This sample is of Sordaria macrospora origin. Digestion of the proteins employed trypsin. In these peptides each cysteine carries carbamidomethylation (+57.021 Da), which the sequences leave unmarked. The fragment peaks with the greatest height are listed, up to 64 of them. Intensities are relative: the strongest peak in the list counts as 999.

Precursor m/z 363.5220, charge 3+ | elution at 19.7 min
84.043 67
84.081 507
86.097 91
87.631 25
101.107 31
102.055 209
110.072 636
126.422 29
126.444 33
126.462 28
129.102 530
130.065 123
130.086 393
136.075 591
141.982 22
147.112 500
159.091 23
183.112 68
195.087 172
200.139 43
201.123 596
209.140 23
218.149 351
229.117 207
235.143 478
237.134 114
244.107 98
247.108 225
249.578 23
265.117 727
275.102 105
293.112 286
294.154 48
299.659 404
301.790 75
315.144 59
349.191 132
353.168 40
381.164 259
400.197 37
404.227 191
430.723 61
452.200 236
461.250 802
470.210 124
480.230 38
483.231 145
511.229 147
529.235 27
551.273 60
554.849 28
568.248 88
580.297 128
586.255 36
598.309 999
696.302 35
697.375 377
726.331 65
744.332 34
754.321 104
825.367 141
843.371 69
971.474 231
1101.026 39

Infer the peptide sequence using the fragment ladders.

Converting the precursor at m/z 363.5220 (3+) to neutral mass gives 1087.544 Da.

y fragments, read from the C-terminus, starting with one water and one proton (19.018):
y1 147.112: +128.094 = K
y2 218.149: +71.037 = A
y3 404.227: +186.078 = W
y4 461.250: +57.023 = G
y5 598.309: +137.059 = H
y6 697.375: +99.066 = V
Subtract the last y ion from the whole peptide (MH+): 391.18 = residues not identified by this step

These steps get as far as (391.18 Da)VHGWAK, leaving the gaps open.

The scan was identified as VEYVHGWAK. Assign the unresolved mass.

VEY accounts for the 391.18 gap (calc. 391.174).
Its calculated mass is 1087.545 Da, and the precursor gives 1087.544.

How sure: high, 99%
Interpreted peaks:
| m/z | ion |
|---|---|
| 598.309 | y5 |
| 461.250 | y4 |
| 265.117 | EY-CO internal |
| 110.072 | imm. H |
| 201.123 | a2 |
| 136.075 | imm. Y |
| 129.102 | y1-H2O |
| 84.081 | imm. K-NH3 |
| 147.112 | y1 |
| 299.659 | y5^2 |
| 130.086 | y1-NH3 |
| 697.375 | y6 |
| 218.149 | y2 |
| 293.112 | EY internal |
| 381.164 | HGW internal |
| 452.200 | HGWA internal |
| 971.474 | y8-H2O |
| 102.055 | imm. E |
| 229.117 | b2 |
| 404.227 | y3 |
| 195.087 | HG internal |
| 349.191 | y6^2 |
| 237.134 | VH internal |
| 275.102 | EY-H2O internal |
| 244.107 | GW internal |
| 84.043 | imm. E-H2O |
| 430.723 | y7^2 |
| 315.144 | GWA internal |
| 294.154 | VHG internal |
| 200.139 | y2-H2O |
| 480.230 | VHGW internal |
| 400.197 | YVH internal |
| 101.107 | imm. K |
| 529.235 | EYVH internal |
| 209.140 | VH-CO internal |
| 159.091 | imm. W |